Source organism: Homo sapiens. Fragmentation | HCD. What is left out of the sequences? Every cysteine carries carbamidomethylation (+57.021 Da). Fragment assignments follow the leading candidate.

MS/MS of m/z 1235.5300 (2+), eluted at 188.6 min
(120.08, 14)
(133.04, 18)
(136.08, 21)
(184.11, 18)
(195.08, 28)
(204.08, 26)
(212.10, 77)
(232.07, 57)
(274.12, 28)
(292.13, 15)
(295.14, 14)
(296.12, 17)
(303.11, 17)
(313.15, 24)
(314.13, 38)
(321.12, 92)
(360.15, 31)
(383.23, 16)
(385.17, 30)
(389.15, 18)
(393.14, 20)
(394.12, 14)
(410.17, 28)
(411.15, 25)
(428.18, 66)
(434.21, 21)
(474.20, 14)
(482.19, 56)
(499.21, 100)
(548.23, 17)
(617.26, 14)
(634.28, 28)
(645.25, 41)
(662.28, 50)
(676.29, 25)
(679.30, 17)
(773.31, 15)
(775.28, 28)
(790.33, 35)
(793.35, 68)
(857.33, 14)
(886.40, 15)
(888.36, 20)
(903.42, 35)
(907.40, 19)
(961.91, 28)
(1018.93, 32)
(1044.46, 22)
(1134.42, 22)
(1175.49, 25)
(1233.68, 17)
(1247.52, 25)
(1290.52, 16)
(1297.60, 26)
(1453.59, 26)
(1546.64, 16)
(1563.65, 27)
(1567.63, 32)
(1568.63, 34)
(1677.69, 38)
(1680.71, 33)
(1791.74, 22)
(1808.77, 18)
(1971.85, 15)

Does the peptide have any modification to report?
No, none.

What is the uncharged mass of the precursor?
The expression (m/z − 1.00728) × 2 evaluates to 2469.045 Da.

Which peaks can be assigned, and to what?
321.12 → y_3
434.21 → y_4
793.35 → y_7
907.40 → y_8
1044.46 → y_9
1175.49 → y_10
1290.52 → y_11
1453.59 → y_12
1567.63 → y_13
1680.71 → y_14
1808.77 → y_15
1971.85 → y_16
212.10 → b_2
313.15 → b_3
428.18 → b_4
499.21 → b_5
662.28 → b_6
790.33 → b_7
903.42 → b_8
1563.65 → b_13
1677.69 → b_14
1018.93 → b_17++
303.11 → y_3-H2O
1791.74 → y_15-NH3
195.08 → b_2-NH3
295.14 → b_3-H2O
296.12 → b_3-NH3
410.17 → b_4-H2O
411.15 → b_4-NH3
482.19 → b_5-NH3
645.25 → b_6-NH3
773.31 → b_7-NH3
886.40 → b_8-NH3
1546.64 → b_13-NH3
184.11 → a_2
634.28 → a_6
204.08 → int(CA-CO)
232.07 → int(CA)
274.12 → int(IC)
292.13 → int(YQ)
314.13 → int(PTD)
360.15 → int(PFD)
385.17 → int(PTDA)
389.15 → int(DIC)
393.14 → int(NYD)
474.20 → int(NPFD)
548.23 → int(PTDAY)
676.29 → int(PTDAYQ)
120.08 → F immonium
133.04 → C(cam) immonium
136.08 → Y immonium
1568.63 → y_13 isotope

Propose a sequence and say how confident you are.
NPTDAYQLNYDMHNPFDICAA (99%)